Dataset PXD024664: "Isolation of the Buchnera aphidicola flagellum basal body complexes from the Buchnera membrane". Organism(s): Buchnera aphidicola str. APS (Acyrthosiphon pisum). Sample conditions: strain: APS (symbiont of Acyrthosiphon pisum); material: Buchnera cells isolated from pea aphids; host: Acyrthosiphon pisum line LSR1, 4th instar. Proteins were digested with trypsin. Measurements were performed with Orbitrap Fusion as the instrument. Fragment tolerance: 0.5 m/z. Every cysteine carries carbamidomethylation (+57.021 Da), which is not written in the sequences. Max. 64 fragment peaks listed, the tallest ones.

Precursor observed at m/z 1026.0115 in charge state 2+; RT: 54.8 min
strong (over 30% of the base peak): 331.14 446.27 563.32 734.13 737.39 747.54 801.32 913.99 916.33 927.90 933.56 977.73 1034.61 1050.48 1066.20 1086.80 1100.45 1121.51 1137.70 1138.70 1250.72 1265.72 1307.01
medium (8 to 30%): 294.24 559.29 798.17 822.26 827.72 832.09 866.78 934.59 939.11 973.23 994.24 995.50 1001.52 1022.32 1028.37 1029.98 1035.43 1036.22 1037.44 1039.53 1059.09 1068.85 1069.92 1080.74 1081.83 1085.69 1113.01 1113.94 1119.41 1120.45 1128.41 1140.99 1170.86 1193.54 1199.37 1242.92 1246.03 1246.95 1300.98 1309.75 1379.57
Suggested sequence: CGIDILEIGFPVSSPGDFK
ID confidence: 0.99
Intensity explained: 30%
Cleavages seen: 11 of 18
Protein match: 2-isopropylmalate synthase (leuA, Q9ZEY8)
Protein positions: 38-56
Annotation:
y2	294.24
b3	331.14
b4	446.27
b5	559.29
y5	563.32
y7	737.39
b7	801.32
y9	933.56
y9 13C	934.59
y10	1080.74
y11	1137.70
y11 13C	1138.70
y12	1250.72
y13	1379.57